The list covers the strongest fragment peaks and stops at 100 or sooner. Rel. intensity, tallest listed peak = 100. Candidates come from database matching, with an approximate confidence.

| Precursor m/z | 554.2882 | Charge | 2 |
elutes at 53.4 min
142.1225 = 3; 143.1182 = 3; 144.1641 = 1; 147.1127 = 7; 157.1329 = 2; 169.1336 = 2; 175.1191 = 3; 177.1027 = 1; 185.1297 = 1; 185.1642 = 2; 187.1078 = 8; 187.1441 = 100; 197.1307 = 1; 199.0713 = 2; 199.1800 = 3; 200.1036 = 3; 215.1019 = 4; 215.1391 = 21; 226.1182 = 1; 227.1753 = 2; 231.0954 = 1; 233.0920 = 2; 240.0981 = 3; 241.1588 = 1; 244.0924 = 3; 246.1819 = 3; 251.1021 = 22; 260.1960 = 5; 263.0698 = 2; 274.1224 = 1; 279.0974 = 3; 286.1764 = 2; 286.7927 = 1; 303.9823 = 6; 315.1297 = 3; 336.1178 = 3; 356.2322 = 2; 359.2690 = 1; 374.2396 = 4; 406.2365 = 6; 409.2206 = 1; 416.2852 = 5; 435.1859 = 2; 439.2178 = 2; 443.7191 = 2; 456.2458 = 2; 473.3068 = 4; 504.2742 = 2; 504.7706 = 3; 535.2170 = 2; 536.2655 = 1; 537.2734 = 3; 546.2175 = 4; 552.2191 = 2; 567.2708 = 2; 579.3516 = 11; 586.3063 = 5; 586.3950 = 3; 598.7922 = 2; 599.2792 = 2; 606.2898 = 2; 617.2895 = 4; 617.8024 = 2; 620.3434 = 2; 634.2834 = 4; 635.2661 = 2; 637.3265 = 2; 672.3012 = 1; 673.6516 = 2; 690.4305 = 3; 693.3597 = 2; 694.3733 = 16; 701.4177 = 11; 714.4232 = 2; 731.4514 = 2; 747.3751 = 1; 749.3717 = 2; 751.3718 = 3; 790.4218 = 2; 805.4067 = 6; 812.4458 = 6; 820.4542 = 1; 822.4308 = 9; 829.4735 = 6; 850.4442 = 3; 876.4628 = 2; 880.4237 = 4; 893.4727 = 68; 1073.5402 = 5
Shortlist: {"DYQDLVQVK": "very strong, 99%"}
Formula: C49H78N12O17; Monoisotopic mass: 1106.5608 Da; Organism: Bos taurus; Neutral mass: 1106.562 Da; Residues whose order the peaks leave open: D1-Y2
Labelled peaks:
- a(2), 251.1021
- y(6), 701.4177
- y(1), 147.1127
- y(7)-NH3, 812.4458
- y(7), 829.4735
- y(7)-H2O^2, 406.2365
- y(3), 374.2396
- y(4), 473.3068
- b(2), 279.0974
- y(5), 586.3950
- y(2), 246.1819
- b(5), 635.2661
Likely co-fragmented peptide: TIAQDYGVLK/2 at m/z 554.31, with b(2) 215.1391, y(2) 260.1960, b(3) 286.1764, y(4) 416.2852, y(5) 579.3516, y(6) 694.3733, y(7) 822.4308, y(8) 893.4727

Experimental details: The sample was taken from Bos taurus. Sample conditions: material: hypothalamic arcuate nucleus. Proteins were subjected to digestion with trypsin. For these measurements the instrument was Q Exactive HF and fragmentation was done by HCD.